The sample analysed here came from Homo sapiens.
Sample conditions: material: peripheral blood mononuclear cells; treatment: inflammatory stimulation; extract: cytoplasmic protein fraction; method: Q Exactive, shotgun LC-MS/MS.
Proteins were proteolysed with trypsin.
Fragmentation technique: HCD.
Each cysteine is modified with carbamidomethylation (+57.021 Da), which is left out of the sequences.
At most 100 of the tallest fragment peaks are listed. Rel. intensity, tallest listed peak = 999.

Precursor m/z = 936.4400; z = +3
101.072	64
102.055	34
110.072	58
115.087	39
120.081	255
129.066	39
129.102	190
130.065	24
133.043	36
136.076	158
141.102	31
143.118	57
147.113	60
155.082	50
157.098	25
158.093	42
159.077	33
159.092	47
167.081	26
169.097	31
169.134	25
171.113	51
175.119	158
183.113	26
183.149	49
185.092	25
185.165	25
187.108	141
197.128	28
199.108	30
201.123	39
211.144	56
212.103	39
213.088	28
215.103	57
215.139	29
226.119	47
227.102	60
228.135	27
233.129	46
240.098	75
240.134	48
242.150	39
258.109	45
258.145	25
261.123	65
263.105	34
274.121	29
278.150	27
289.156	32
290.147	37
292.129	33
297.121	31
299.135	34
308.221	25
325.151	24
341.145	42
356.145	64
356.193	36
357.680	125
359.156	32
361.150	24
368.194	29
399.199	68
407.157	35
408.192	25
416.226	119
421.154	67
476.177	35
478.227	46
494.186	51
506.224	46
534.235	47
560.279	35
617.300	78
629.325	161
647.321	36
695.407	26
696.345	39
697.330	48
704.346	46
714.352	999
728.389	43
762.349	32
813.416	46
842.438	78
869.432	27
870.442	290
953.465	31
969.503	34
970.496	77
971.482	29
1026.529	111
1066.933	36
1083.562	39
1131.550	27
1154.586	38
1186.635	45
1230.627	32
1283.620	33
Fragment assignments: 175.119 -> y1 | 416.226 -> y4 | 560.279 -> y6 | 617.300 -> y7 | 714.352 -> y8 | 357.680 -> y8++ | 813.416 -> y9 | 870.442 -> y10 | 969.503 -> y11 | 1026.529 -> y12 | 1154.586 -> y13 | 1283.620 -> y14 | 215.103 -> b2 | 359.156 -> b4 | 506.224 -> b5 | 158.093 -> y1-NH3 | 399.199 -> y4-NH3 | 696.345 -> y8-H2O | 697.330 -> y8-NH3 | 341.145 -> b4-H2O | 187.108 -> a2 | 478.227 -> a5 | 129.102 -> int. GV-CO | 143.118 -> int. LG-CO | 155.082 -> int. PG | 157.098 -> int. GV | 167.081 -> int. SP-H2O | 169.134 -> int. VP-CO | 171.113 -> int. LG | 185.092 -> int. SP | 197.128 -> int. VP | 212.103 -> int. PGG | 213.088 -> int. DP | 233.129 -> int. PY-CO | 240.098 -> int. EQ-H2O | 258.109 -> int. EQ | 261.123 -> int. PY | 274.121 -> int. CL | 292.129 -> int. SGF | 299.135 -> int. PGGS | 407.157 -> int. GFSD | 421.154 -> int. PYC | 534.235 -> int. PYCL | 647.321 -> int. PYCLL | 704.346 -> int. PYCLLG | 101.072 -> Imm-Q | 102.055 -> Imm-E | 120.081 -> Imm-F | 133.043 -> Imm-C(cam) | 136.076 -> Imm-Y
What it could be:
  DVSGFSDPYCLLGIEQGVGVPGGSPGSR [90%]
Mods: only the fixed ones | Elemental formula: C121H187N33O42S | Bonds covered: 14 of 27 | Source protein: Protein unc-13 homolog D (UNC13D, Q70J99) | Location: 127-154 | Organism: Homo sapiens | Precursor neutral mass: 2806.298 Da | Stretches of unproven order: D1-V2, S3-G4, S6-I14, G23-S24, P25-S27